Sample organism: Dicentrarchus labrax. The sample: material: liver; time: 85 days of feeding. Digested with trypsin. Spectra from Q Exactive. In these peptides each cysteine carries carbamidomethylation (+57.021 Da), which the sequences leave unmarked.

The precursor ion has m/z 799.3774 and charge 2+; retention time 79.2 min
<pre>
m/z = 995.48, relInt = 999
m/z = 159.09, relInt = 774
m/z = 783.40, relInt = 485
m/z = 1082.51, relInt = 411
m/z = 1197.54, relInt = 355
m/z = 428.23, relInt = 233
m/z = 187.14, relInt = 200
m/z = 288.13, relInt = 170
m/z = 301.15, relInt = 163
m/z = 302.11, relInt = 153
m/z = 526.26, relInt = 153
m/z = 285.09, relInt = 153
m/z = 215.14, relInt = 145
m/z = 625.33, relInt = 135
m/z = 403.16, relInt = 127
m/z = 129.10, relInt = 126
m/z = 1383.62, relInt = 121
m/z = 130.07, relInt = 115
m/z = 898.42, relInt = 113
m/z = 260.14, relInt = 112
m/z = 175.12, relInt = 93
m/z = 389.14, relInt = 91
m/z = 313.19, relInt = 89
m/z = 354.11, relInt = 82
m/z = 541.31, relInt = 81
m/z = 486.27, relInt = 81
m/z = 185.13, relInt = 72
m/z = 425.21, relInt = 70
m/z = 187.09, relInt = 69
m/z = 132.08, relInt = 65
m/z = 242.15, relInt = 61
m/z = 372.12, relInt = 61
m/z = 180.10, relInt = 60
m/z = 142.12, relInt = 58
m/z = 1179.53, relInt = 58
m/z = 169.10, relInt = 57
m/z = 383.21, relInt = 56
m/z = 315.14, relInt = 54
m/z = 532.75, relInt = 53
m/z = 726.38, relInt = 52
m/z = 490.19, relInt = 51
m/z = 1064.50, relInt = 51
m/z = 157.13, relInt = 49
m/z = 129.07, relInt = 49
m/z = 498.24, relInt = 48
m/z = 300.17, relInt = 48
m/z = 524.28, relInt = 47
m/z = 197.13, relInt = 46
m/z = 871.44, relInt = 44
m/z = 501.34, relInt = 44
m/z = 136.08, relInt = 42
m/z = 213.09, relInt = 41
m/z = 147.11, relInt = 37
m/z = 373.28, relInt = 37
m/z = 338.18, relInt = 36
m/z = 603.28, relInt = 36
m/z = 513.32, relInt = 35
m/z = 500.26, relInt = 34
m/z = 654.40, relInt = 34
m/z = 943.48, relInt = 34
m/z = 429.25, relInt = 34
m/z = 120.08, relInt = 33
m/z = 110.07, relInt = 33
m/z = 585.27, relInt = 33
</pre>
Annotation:
175.12 → y1+ +R
338.18 → y2+ +Y
425.21 → y3+ +S
526.26 → y4+ +T
625.33 → y5+ +V
726.38 → y6+ +T
783.40 → y7+ +G
898.42 → y8+ +D
995.48 → y9+ +P
498.24 → y9++
1082.51 → y10+ +S
1197.54 → y11+ +D
1383.62 → y12+ +W
215.14 → b2+ +IT
603.28 → b5+ +WDS
1064.50 → y10-H2O+
532.75 → y10-H2O++
1179.53 → y11-H2O+
197.13 → b2-H2O+
383.21 → b3-H2O+
585.27 → b5-H2O+
187.14 → a2+
213.09 → int(PD)
260.14 → int(TW-CO)
288.13 → int(TW)
302.11 → int(WD)
389.14 → int(WDS)
403.16 → int(TWD)
490.19 → int(TWDS)
136.08 → immonium Y
159.09 → immonium W
Proposed sequence: ITWDSPDGTVTSYR [near certain]
Elemental formula: C70H104N18O25
Taxon: Dicentrarchus labrax
Residues whose order the peaks leave open: I1-T2